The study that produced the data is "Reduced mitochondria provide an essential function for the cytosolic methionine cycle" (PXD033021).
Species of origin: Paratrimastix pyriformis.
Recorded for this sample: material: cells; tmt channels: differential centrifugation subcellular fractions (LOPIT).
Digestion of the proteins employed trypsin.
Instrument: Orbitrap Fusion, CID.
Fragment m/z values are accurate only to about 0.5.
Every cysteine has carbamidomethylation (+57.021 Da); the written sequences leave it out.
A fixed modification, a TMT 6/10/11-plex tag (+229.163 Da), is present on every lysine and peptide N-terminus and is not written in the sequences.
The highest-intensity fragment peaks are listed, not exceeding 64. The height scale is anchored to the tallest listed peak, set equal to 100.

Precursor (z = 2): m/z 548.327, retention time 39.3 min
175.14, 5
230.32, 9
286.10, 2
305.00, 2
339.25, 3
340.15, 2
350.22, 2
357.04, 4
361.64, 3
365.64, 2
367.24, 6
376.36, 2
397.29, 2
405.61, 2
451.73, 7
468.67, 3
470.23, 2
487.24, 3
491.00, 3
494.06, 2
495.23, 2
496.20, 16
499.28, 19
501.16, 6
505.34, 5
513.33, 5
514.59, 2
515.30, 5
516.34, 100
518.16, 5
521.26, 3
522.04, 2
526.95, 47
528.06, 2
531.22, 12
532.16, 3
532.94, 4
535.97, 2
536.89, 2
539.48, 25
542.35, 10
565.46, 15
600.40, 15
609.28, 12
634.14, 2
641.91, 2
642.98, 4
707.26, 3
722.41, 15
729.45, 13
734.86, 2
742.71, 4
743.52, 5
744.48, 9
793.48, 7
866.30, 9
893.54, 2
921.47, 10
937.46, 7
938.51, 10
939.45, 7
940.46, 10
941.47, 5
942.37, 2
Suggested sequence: HELIAQR
Assignment confidence: 99%
Modified residues: only the fixed ones
Chemical formula: C45[13C]4H83N14[15N]O13
Calculated monoisotopic mass: 1094.6399 Da
Share of listed intensity explained: 26%
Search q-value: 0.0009
From protein: Cilia- and flagella-associated protein 251 (PAPYR_10150, A0ABQ8U6I6)
Residues: 519-525
Fragment annotation:
mz,ion
175.14,y1
286.10,y2-NH3
339.25,a1
367.24,b1
487.24,y4
496.20,b2
539.48,parent-H2O++
600.40,y5
609.28,b3
722.41,b4
729.45,y6
793.48,b5
893.54,a6
921.47,b6